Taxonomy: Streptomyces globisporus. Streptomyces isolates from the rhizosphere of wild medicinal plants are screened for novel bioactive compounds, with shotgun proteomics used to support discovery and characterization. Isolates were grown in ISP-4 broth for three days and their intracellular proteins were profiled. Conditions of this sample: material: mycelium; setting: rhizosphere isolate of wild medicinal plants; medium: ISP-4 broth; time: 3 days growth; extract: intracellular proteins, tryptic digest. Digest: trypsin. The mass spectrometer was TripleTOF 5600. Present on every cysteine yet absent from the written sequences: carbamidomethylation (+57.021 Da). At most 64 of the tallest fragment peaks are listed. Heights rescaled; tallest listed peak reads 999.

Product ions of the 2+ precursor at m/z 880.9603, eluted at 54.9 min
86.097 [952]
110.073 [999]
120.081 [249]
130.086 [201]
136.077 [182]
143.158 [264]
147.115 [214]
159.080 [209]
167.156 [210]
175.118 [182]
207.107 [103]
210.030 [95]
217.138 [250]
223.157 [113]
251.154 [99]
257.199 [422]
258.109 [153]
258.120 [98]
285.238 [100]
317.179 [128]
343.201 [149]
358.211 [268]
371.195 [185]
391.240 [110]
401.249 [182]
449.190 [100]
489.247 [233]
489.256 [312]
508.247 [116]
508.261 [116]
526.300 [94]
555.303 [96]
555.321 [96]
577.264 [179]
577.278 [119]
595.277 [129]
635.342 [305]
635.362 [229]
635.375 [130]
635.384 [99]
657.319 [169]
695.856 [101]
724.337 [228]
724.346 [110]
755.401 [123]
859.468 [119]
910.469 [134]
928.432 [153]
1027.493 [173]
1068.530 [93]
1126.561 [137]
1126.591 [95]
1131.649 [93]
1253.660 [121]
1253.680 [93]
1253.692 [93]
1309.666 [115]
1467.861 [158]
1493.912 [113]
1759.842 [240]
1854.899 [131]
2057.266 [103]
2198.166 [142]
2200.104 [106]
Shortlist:
  (carb)-DVIHSFWVVPFLMK (confidence 75%)
Fragment ions:
86.097 [952] (L/I immonium)
110.073 [999] (H immonium)
120.081 [249] (F immonium)
130.086 [201] (y1-17)
136.077 [182] (?)
143.158 [264] (?)
147.115 [214] (y1)
159.080 [209] (?)
167.156 [210] (?)
175.118 [182] (?)
207.107 [103] (?)
210.030 [95] (?)
217.138 [250] (?)
223.157 [113] (?)
251.154 [99] (?)
257.199 [422] (?)
258.109 [153] (b2)
258.120 [98] (?)
285.238 [100] (?)
317.179 [128] (?)
343.201 [149] (a3)
358.211 [268] (int. PFL)
371.195 [185] (b3)
391.240 [110] (y3)
401.249 [182] (?)
449.190 [100] (?)
489.247 [233] (?)
489.256 [312] (int. PFLM)
508.247 [116] (b4)
508.261 [116] (?)
526.300 [94] (?)
555.303 [96] (?)
555.321 [96] (?)
577.264 [179] (?)
577.278 [119] (b5-18)
595.277 [129] (b5)
635.342 [305] (?)
635.362 [229] (y5)
635.375 [130] (?)
635.384 [99] (?)
657.319 [169] (?)
695.856 [101] (?)
724.337 [228] (b6-18)
724.346 [110] (?)
755.401 [123] (?)
859.468 [119] (?)
910.469 [134] (?)
928.432 [153] (b7)
1027.493 [173] (b8)
1068.530 [93] (?)
1126.561 [137] (b9)
1126.591 [95] (?)
1131.649 [93] (?)
1253.660 [121] (?)
1253.680 [93] (y10)
1253.692 [93] (?)
1309.666 [115] (?)
1467.861 [158] (?)
1493.912 [113] (?)
1759.842 [240] (?)
1854.899 [131] (?)
2057.266 [103] (?)
2198.166 [142] (?)
2200.104 [106] (?)